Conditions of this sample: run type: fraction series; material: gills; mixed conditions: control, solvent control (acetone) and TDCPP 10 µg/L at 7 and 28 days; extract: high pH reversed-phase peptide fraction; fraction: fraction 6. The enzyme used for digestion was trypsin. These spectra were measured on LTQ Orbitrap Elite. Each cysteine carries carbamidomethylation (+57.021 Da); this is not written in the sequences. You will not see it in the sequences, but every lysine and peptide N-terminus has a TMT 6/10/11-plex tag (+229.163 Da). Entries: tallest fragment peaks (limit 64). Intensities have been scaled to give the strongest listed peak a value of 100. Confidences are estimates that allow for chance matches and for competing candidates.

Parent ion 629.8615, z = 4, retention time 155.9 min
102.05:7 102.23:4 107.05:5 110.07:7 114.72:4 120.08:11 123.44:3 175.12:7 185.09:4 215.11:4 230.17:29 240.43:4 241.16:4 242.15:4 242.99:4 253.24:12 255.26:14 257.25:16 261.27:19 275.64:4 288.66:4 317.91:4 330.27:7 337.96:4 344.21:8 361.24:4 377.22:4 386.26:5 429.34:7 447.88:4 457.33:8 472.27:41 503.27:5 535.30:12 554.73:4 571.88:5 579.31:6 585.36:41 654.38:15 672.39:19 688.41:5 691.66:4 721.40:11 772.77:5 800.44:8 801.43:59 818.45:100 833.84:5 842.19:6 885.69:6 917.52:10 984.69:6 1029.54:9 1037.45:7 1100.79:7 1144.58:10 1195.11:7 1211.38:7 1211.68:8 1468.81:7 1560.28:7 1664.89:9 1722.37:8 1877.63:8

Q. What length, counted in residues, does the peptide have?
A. The peptide has 19 residues.

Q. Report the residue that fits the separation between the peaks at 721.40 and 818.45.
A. Peak-to-peak difference 97.05; matches proline (P), residue mass 97.05.

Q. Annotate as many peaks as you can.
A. 818.45 [y(8)]; 801.43 [b(5)]; 472.27 [b(2)]; 585.36 [b(3)]; 230.17 [whole tag]; 672.39 [b(4)]; 654.38 [b(4)-H2O]; 535.30 [y(5)]; 120.08 [immonium F]; 721.40 [y(7)]; 917.52 [y(9)]; 1029.54 [b(7)]; 800.44 [y(8)-H2O]; 344.21 [b(1)]; 457.33 [int VK]; 429.34 [int VK-CO]; 102.05 [immonium E]; 175.12 [y(1)]; 242.15 [int QL]; 185.09 [int PS]

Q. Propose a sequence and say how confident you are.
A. NQLSELDNVKVPSVFAAAR
Chance of being right: 99%

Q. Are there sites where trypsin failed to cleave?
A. Uncut after K10; total 1.